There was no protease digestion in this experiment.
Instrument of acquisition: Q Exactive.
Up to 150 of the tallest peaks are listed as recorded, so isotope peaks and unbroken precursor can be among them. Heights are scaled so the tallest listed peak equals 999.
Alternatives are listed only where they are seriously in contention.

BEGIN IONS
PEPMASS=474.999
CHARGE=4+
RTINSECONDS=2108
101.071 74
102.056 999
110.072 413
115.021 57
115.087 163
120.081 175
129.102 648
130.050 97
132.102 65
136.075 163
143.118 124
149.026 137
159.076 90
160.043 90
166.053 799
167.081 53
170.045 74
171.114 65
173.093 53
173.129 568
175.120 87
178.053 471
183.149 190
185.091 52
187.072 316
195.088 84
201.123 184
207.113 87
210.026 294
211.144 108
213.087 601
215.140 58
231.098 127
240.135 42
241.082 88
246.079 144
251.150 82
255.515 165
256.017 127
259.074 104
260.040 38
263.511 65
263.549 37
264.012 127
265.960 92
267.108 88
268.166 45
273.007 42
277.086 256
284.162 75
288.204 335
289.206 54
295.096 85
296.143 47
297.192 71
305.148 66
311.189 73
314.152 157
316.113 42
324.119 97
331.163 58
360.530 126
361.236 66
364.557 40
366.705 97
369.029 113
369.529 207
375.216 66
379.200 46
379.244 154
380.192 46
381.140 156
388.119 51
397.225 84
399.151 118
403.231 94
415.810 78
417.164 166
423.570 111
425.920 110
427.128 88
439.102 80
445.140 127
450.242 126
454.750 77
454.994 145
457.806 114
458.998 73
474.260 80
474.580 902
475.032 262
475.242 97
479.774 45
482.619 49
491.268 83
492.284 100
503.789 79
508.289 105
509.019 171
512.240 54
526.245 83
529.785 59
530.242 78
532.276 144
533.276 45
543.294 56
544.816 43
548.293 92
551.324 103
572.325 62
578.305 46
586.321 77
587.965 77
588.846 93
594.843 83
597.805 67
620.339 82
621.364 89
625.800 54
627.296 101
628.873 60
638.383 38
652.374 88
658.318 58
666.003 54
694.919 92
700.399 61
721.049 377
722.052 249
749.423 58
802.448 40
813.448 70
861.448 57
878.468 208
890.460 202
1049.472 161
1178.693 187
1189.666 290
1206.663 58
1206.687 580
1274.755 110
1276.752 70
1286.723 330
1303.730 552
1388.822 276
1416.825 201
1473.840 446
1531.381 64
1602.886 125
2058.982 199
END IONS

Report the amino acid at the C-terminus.
It is methionine (M).

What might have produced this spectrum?
KLHELQEKLSPLGEEM(+15.99)
Reliability: 99%

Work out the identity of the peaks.
E immonium (102.06), y1 (166.05), b10 (1206.69), b11 (1303.73), b13 (1473.84), H immonium (110.07), b11-NH3 (1286.72), b10-NH3 (1189.67), a12 (1388.82), y2-H2O (277.09), b7 (878.47), b12 (1416.83), a10 (1178.69), y4-CH4SO (417.16), b3 (379.24), y2-CH4SO (231.10), b14 (1602.89), b4 (508.29), b9-H2O++ (551.32), y6-CH4SO (627.30), b6-NH3++ (366.71), b5 (621.36), b11++ (652.37), y2 (295.10), b4-NH3 (491.27), b10-H2O++ (594.84), b8++ (503.79), Q immonium (101.07), b5++ (311.19), precursor-CH4SO++++ (459.00), b3-H2O (361.24), b6++ (375.22), b12-NH3++ (700.40), b6 (749.42), b7-NH3 (861.45), internal-LHE (380.19), internal-PLG (268.17), internal-GEE (316.11)